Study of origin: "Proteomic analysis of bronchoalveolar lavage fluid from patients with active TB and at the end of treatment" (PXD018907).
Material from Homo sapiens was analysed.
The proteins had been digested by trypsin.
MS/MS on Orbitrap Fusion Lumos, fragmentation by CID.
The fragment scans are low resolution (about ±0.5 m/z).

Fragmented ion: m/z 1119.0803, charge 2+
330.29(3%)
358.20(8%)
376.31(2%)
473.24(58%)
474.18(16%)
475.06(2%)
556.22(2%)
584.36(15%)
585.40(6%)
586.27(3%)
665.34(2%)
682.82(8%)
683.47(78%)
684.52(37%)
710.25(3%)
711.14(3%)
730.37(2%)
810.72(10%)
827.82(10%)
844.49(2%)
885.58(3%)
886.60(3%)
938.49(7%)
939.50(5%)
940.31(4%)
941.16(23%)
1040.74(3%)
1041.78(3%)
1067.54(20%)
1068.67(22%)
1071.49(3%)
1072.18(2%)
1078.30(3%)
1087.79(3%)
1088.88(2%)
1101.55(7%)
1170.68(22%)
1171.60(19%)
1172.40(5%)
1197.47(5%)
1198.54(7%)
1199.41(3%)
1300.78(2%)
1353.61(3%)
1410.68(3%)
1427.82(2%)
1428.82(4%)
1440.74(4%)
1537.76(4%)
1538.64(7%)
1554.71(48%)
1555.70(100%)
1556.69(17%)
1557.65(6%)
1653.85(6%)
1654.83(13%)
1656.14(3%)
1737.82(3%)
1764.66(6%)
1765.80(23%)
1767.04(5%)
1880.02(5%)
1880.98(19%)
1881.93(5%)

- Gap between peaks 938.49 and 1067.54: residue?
  For a gap of 129.05, the match is glutamate (E), with residue mass 129.04.

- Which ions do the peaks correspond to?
  y1 +K[TMT6plex]	376.31
y2 +P	473.24
y4 +PL	683.47
y6 +SD	885.58
y9 +PGM	1170.68
y11 +QE	1427.82
y13 +PE	1653.85
y13 2+	827.82
y15 +PE	1880.02
b1 +[TMT6plex]-Q	358.20
b3 +PE	584.36
b6 +PEQ	938.49
b7 +E	1067.54
b12	1554.71
y11-NH3	1410.68
y14-NH3	1765.80
b12-NH3	1537.76
a1	330.29
a3	556.22
y2 isotope	474.18
b3 isotope	585.40
y4 isotope	684.52
b6 isotope	939.50
y9 isotope	1171.60

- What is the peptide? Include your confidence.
  [TMT6plex]-QPEPEQEPGMSDPLPK[TMT6plex] [99%]

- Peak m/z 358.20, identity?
  The annotation at m/z 358.20 is b1, which stands for the first residue (Q), charge 1+.

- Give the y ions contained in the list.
  y1, y2, y4, y6, y9, y11, y13 and y15.

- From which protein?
  Pulmonary surfactant-associated protein B (SFTPB, P07988), residues 147 to 162.